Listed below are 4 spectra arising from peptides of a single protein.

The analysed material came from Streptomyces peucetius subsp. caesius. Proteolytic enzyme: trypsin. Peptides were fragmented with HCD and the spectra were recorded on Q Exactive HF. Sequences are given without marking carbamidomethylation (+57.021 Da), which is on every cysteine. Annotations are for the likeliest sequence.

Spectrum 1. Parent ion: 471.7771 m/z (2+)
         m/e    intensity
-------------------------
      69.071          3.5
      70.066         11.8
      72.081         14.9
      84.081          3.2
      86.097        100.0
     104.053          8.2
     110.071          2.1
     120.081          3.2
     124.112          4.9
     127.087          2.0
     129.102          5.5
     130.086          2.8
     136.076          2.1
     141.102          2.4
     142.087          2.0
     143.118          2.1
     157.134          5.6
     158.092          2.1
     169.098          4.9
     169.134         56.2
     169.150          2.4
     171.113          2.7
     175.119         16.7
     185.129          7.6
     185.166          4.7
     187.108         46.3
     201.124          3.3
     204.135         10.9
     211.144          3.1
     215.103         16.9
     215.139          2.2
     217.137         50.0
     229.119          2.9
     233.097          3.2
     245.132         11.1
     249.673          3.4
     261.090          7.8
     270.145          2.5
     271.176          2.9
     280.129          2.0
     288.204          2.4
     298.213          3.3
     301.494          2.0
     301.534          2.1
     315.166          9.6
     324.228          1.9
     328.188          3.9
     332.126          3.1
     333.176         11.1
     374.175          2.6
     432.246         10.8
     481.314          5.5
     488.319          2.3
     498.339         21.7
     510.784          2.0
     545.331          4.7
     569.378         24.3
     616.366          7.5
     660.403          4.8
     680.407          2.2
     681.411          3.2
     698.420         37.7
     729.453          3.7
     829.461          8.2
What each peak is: 175.12 -> y1 | 288.20 -> y2 | 498.34 -> y4 | 249.67 -> y4 2+ | 569.38 -> y5 | 698.42 -> y6 | 829.46 -> y7 | 245.13 -> b2 | 374.18 -> b3 | 158.09 -> y1-NH3 | 271.18 -> y2-NH3 | 481.31 -> y4-NH3 | 680.41 -> y6-H2O | 217.14 -> a2 | 141.10 -> int(AP-CO) | 169.10 -> int(AP) | 211.14 -> int(PL) | 233.10 -> int(ME-CO) | 261.09 -> int(ME) | 324.23 -> int(PLL) | 332.13 -> int(MEA) | 70.07 -> imm(P) | 86.10 -> imm(L/I) | 104.05 -> imm(M)
Proposed peptide: IMEAPLLR, 0.99

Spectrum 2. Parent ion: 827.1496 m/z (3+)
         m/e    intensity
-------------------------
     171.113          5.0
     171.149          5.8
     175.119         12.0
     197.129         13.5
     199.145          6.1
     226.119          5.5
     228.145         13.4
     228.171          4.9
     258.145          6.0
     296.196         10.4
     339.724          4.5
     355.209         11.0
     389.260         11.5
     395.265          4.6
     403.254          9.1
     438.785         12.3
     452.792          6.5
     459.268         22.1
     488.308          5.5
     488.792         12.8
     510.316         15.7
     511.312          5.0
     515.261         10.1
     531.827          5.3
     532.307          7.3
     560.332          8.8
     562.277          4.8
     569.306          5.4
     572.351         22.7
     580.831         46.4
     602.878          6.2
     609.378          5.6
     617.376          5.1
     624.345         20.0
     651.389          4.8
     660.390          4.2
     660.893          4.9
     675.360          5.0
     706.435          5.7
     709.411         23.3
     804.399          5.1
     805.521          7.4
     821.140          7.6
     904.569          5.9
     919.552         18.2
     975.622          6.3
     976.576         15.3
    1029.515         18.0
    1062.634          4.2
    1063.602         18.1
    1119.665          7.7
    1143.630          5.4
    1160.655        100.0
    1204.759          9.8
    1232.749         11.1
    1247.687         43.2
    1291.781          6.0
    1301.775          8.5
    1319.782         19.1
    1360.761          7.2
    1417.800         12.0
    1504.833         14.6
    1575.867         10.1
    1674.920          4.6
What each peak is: 175.12 -> y1 | 459.27 -> y4 | 572.35 -> y5 | 709.41 -> y6 | 355.21 -> y6 2+ | 919.55 -> y8 | 976.58 -> y9 | 488.79 -> y9 2+ | 1063.60 -> y10 | 532.31 -> y10 2+ | 1160.66 -> y11 | 580.83 -> y11 2+ | 1247.69 -> y12 | 624.35 -> y12 2+ | 1360.76 -> y13 | 1417.80 -> y14 | 1504.83 -> y15 | 1575.87 -> y16 | 1674.92 -> y17 | 228.15 -> b2 | 510.32 -> b5 | 706.44 -> b7 | 403.25 -> b8 2+ | 904.57 -> b9 | 452.79 -> b9 2+ | 975.62 -> b10 | 488.31 -> b10 2+ | 1062.63 -> b11 | 531.83 -> b11 2+ | 1119.67 -> b12 | 560.33 -> b12 2+ | 1232.75 -> b13 | 1319.78 -> b14 | 660.39 -> b14 2+ | 1143.63 -> y11-NH3 | 1301.78 -> b14-H2O | 651.39 -> b14-H2O 2+ | 1204.76 -> a13 | 1291.78 -> a14 | 821.14 -> precursor-H2O 3+ | 171.11 -> int(VA) | 171.15 -> int(VV-CO) | 197.13 -> int(PV) | 199.15 -> int(VV) | 226.12 -> int(APG) | 258.15 -> int(VAS) | 296.20 -> int(PVV) | 395.27 -> int(PVVV) | 660.89 -> b14 2+ 13C
Proposed peptide: RAPGKPVVVASGLSPSGPIHLGNLR, 0.99

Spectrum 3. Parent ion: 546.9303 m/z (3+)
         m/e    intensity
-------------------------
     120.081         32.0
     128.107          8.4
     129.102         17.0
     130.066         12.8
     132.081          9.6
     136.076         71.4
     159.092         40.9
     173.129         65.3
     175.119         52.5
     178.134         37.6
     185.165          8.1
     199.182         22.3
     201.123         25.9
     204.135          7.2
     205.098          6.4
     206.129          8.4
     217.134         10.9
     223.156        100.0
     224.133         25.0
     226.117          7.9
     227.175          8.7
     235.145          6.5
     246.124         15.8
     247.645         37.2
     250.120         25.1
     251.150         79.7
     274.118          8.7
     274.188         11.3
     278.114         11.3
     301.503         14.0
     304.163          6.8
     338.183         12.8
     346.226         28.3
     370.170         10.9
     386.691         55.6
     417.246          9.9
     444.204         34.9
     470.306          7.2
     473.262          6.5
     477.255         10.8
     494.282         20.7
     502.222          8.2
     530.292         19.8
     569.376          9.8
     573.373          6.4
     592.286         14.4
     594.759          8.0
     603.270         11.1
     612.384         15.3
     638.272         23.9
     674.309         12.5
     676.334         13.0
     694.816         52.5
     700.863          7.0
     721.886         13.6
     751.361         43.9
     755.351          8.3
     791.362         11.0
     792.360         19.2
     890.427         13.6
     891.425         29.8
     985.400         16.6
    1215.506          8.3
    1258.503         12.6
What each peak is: 175.12 -> y1 | 338.18 -> y2 | 494.28 -> y3 | 247.65 -> y3 2+ | 386.69 -> y5 2+ | 444.20 -> y6 2+ | 594.76 -> y8 2+ | 638.27 -> y9 2+ | 694.82 -> y10 2+ | 751.36 -> y11 2+ | 251.15 -> b2 | 477.26 -> y3-NH3 | 592.29 -> y4-NH3 | 755.35 -> y5-NH3 | 985.40 -> y7-NH3 | 1258.50 -> y9-NH3 | 346.23 -> b3-H2O | 217.13 -> b4-H2O 2+ | 223.16 -> a2 | 173.13 -> int(IS-CO) | 199.18 -> int(LI-CO) | 201.12 -> int(IS) | 227.18 -> int(LI) | 246.12 -> int(SW-CO) | 274.12 -> int(SW) | 136.08 -> imm(Y) | 159.09 -> imm(W)
Proposed peptide: HLISWDDYDRYR, 0.99

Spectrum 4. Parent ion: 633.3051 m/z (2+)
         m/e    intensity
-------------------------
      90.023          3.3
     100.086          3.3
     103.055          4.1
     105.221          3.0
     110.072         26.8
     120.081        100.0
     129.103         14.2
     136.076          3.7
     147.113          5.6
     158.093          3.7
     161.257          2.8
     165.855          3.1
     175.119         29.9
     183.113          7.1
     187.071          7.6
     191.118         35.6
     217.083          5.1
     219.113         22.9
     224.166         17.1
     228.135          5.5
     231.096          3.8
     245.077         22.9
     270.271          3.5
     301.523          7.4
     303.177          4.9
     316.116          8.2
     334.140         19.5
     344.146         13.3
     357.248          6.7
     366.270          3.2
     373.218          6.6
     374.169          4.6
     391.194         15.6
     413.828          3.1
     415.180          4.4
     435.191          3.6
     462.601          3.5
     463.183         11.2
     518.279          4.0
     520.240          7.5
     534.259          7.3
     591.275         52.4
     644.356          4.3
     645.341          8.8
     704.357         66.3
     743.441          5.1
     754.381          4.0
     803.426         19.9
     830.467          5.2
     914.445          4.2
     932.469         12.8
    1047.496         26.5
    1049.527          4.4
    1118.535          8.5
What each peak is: 175.12 -> y1 | 391.19 -> y3 | 520.24 -> y4 | 591.28 -> y5 | 704.36 -> y6 | 803.43 -> y7 | 932.47 -> y8 | 1047.50 -> y9 | 1118.54 -> y10 | 219.11 -> b2 | 334.14 -> b3 | 463.18 -> b4 | 158.09 -> y1-NH3 | 374.17 -> y3-NH3 | 191.12 -> a2 | 435.19 -> a4 | 187.07 -> int(AD) | 217.08 -> int(ES) | 245.08 -> int(DE) | 316.12 -> int(ADE) | 344.15 -> int(DEV) | 415.18 -> int(ADEV) | 120.08 -> imm(F)
Proposed peptide: FADEVIAESER, 0.99

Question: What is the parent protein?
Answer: Lysine--tRNA ligase (lysS, A0ABY6I9K9).

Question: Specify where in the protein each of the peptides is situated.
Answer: FADEVIAESER (17-27), RAPGKPVVVASGLSPSGPIHLGNLR (28-52), HLISWDDYDRYR (73-84), IMEAPLLR (342-349).

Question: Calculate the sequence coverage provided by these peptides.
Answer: 56 of 577 residues; coverage 10%.